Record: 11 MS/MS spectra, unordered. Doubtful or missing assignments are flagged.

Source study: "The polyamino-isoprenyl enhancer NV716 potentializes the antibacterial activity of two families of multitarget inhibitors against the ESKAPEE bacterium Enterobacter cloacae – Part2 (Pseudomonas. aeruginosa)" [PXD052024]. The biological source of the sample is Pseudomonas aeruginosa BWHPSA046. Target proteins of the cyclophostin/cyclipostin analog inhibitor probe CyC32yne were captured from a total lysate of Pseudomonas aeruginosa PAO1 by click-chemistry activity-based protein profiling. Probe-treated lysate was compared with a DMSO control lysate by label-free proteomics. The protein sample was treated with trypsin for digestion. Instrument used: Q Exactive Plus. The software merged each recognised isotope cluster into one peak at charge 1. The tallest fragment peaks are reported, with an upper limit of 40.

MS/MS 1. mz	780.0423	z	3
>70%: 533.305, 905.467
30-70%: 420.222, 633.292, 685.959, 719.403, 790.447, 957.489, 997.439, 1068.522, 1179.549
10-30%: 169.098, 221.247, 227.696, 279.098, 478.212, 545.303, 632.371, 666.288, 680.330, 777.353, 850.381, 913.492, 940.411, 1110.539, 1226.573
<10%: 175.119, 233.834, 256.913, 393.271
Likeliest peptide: ERFESQYGLSAYDASVLSASR isolated at M+2 (prob. 99%)
Monoisotopic mass: 2335.1081 Da | Backbone bonds with an ion: 12 of 20 | Source protein: Aspartyl/glutamyl-tRNA(Asn/Gln) amidotransferase subunit B (gatB, Q9HVT7) | Species: Pseudomonas aeruginosa
Peak labels: y1 = 175.119 | int. YD = 279.098 | y4 = 420.222 | y5 = 533.305 | y6 = 632.371 | y7 = 719.403 | b6 = 777.353 | y8 = 790.447 | y9 = 905.467 | b7 = 940.411 | b8 = 997.439 | y10 = 1068.522 | b9 = 1110.539 | b10-H2O = 1179.549

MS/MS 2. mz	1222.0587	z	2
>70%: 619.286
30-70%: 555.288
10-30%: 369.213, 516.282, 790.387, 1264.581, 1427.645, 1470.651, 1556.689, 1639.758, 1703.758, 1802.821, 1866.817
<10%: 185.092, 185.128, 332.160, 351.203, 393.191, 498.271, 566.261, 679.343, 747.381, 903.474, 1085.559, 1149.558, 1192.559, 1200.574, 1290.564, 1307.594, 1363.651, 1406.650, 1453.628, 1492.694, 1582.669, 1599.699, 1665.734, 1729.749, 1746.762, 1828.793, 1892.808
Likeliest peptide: AITTFYFEYDSSDLK[+43.0058]PEAM[+15.9949]R (prob. 90%)
Monoisotopic mass: 2442.1049 Da | Precursor mass error: -0.9 ppm | Backbone bonds with an ion: 10 of 19 | Source protein: Peptidoglycan-associated lipoprotein (pal, Q9I4Z4) | Species: Pseudomonas aeruginosa
Peak labels: b2 = 185.128 | b4-H2O = 369.213 | y3 = 393.191 | b5-H2O = 516.282 | y5-CH4SO = 555.288 | y5 = 619.286 | b6-H2O = 679.343 | y6 = 790.387 | y7 = 903.474 | y10 = 1192.559 | y11-NH3 = 1290.564 | y11 = 1307.594 | y12-CH4SO = 1406.650 | y12-NH3 = 1453.628 | y12 = 1470.651 | y13-NH3 = 1582.669 | y13 = 1599.699 | y14-NH3 = 1729.749 | y14 = 1746.762 | y15-NH3 = 1892.808

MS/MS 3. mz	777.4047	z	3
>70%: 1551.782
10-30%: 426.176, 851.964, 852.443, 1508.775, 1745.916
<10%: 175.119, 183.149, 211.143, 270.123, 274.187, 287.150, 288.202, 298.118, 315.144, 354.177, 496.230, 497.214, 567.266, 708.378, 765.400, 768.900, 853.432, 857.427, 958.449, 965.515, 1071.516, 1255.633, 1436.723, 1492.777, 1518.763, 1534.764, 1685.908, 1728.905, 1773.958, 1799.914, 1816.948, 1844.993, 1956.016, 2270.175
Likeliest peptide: QWQAAPIVNGEK[+43.0058]LSGPAHEVR (prob. 85%)
Monoisotopic mass: 2329.1927 Da | Precursor mass error: -0.2 ppm | Backbone bonds with an ion: 9 of 20
Peak labels: y1 = 175.119 | y2 = 274.187 | a2 = 287.150 | b2-NH3 = 298.118 | b2 = 315.144 | b3-NH3 = 426.176 | b4-H2O = 496.230 | b4-NH3 = 497.214 | b5-H2O = 567.266 | y6 = 708.378 | y7 = 765.400 | y9 = 965.515 | y13 = 1436.723 | y14-NH3 = 1518.763 | y16-NH3 = 1728.905 | y16 = 1745.916 | y17 = 1816.948

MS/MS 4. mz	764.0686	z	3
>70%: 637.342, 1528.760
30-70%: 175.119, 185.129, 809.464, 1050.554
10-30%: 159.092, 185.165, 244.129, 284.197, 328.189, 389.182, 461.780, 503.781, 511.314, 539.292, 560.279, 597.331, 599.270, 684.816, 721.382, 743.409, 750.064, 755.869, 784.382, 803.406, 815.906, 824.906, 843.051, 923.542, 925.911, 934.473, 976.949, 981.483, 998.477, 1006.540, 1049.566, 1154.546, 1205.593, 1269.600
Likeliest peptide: RPIGDK[+43.0058]VLVDGVDVM[+15.9949]PEVHR (prob. 80%)
Peak labels: y1 = 175.119 | int. LVD = 328.189 | b8++ = 461.780 | b9++ = 511.314 | b5 = 539.292 | b11++ = 597.331 | y5 = 637.342 | y6 = 784.382 | b7 = 809.464 | y8-CH4SO = 934.473 | y8 = 998.477 | y10 = 1154.546 | y11-CH4SO = 1205.593 | y11 = 1269.600

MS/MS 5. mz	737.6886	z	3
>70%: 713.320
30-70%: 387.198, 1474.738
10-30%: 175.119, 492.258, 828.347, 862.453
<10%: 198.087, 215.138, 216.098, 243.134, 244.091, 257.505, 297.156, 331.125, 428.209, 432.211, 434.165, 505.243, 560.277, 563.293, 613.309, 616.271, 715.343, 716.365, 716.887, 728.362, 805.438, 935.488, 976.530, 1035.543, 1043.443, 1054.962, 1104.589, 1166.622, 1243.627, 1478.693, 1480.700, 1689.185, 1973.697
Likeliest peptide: EGGVGGRPIETLSQDPGGDPDR isolated at M+2 (prob. 90%)
Monoisotopic mass: 2208.0407 Da | Backbone bonds with an ion: 8 of 21 | Source protein: Aliphatic amidase expression-regulating protein (amiC, P27017) | Species: Pseudomonas aeruginosa
Peak labels: y1 = 175.119 | int. TL = 215.138 | a3 = 216.098 | int. IE = 243.134 | b3 = 244.091 | int. SQD = 331.125 | y3 = 387.198 | b7 = 613.309 | y6 = 616.271 | y7 = 713.320 | b9-H2O = 805.438 | y8 = 828.347 | y10 = 1043.443 | b12 = 1166.622

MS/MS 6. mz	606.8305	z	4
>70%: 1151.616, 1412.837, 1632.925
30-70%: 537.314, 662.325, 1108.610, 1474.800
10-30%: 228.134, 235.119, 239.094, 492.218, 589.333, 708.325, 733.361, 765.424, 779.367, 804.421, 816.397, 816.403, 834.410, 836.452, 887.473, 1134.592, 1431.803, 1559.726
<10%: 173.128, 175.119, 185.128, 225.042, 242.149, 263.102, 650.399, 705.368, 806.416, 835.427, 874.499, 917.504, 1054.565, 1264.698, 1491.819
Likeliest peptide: RGDYLGATVQVIPHITDEIK[+43.0058]R (prob. 50%)
Peak labels: y1 = 175.119 | int. LGA = 242.149 | b4 = 492.218 | b6 = 662.325 | a7 = 705.368 | b7 = 733.361 | y6 = 804.421 | a8 = 806.416 | b8-H2O = 816.397 | b8 = 834.410 | y7 = 917.504 | y8 = 1054.565 | y20++ = 1134.592 | y9 = 1151.616 | y10 = 1264.698 | y12-NH3 = 1474.800 | y12 = 1491.819

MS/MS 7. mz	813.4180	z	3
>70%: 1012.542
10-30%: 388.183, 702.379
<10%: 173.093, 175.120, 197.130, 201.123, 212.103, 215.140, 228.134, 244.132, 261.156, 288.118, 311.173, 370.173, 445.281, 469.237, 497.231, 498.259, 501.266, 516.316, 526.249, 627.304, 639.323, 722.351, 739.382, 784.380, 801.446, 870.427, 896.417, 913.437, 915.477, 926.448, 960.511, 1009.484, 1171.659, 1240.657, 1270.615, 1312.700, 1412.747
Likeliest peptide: DTK[+43.0058]LGPEEITADIPNVGEAALNK (prob. 75%); else [+43.0058]-DTKLGPEEITADIPNVGEAALNK (prob. 15%)
Source protein: DNA-directed RNA polymerase subunit beta (rpoB, Q51561) | Species: Pseudomonas aeruginosa
Peak labels (first sequence): int. TA = 173.093 | int. IT-H2O = 197.130 | int. PN = 212.103 | int. IT = 215.140 | int. LN = 228.134 | y2-NH3 = 244.132 | y2 = 261.156 | int. TAD = 288.118 | int. PNV = 311.173 | b3-H2O = 370.173 | b3 = 388.183 | y4 = 445.281 | y10-NH3++ = 498.259 | b4 = 501.266 | y5 = 516.316 | y7 = 702.379 | b7 = 784.380 | y8 = 801.446 | b8 = 913.437 | b9-NH3 = 1009.484 | y10 = 1012.542 | y12 = 1240.657 | y14 = 1412.747

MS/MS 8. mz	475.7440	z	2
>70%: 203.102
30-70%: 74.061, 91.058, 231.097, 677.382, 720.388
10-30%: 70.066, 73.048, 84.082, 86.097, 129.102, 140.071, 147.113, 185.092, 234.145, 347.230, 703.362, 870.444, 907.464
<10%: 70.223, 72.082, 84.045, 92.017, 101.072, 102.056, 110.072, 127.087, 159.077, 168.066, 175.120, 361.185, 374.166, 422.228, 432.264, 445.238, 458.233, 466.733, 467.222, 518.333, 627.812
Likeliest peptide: TESDK[+43.0058]LSK (prob. 90%)
Monoisotopic mass: 949.4716 Da | Precursor mass error: +1.9 ppm | Backbone bonds with an ion: 5 of 7
Peak labels: a1 = 74.061 | immonium E-H2O = 84.045 | immonium K-NH3 = 84.082 | immonium L/I = 86.097 | immonium E = 102.056 | y1-H2O = 129.102 | y1 = 147.113 | a2 = 203.102 | b2 = 231.097 | y2 = 234.145 | y3 = 347.230 | int. SDK[+43.0058] = 374.166 | precursor-H2O++ = 466.733 | y4 = 518.333 | y6-NH3 = 703.362 | y6 = 720.388

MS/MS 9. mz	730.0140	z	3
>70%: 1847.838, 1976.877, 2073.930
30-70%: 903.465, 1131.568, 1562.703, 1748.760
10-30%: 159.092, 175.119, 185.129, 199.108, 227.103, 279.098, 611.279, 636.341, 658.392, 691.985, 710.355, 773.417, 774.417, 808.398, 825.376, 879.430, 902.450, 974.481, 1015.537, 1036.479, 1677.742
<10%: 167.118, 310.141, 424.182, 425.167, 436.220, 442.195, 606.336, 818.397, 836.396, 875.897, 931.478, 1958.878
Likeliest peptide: no peptide assigned

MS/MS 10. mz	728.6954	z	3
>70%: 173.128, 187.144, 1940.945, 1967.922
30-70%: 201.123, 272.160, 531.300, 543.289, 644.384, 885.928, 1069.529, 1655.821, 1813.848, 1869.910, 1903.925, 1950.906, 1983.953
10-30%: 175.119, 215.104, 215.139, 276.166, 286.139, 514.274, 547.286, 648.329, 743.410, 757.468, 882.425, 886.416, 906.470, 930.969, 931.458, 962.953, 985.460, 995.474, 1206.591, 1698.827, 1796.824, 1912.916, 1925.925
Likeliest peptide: SLAVDGK[+43.0058]TYHYYSLPEAAR (prob. 70%)
Peak labels: a2 = 173.128 | y1 = 175.119 | b2 = 201.123 | b3 = 272.160 | int. AVD = 286.139 | y5 = 543.289 | y7 = 743.410 | y8 = 906.470 | y9 = 1069.529 | y10 = 1206.591 | y14 = 1698.827 | y15-NH3 = 1796.824 | y15 = 1813.848 | y16 = 1912.916 | y17 = 1983.953

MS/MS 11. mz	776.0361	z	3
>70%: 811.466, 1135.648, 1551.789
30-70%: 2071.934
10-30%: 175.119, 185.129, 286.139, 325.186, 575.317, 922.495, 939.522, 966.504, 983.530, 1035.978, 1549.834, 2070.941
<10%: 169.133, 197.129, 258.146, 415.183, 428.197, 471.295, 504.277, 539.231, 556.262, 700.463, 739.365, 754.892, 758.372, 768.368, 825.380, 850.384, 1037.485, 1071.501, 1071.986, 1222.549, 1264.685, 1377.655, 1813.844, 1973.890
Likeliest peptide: ALAPC[+57.0215]ELH[+57.0215]GVSEDDSIASIER (prob. 20%); else ALAPC[+57.0215]E[+57.0215]LHGVSEDDSIASIER (prob. 10%)
Peak labels (first sequence): y1 = 175.119 | b2 = 185.129 | y4 = 504.277 | y5 = 575.317 | y18++ = 1035.978 | y19++ = 1071.501 | y13 = 1377.655 | y16 = 1813.844 | y17 = 1973.890 | y18 = 2070.941 | y18 M+1 = 2071.934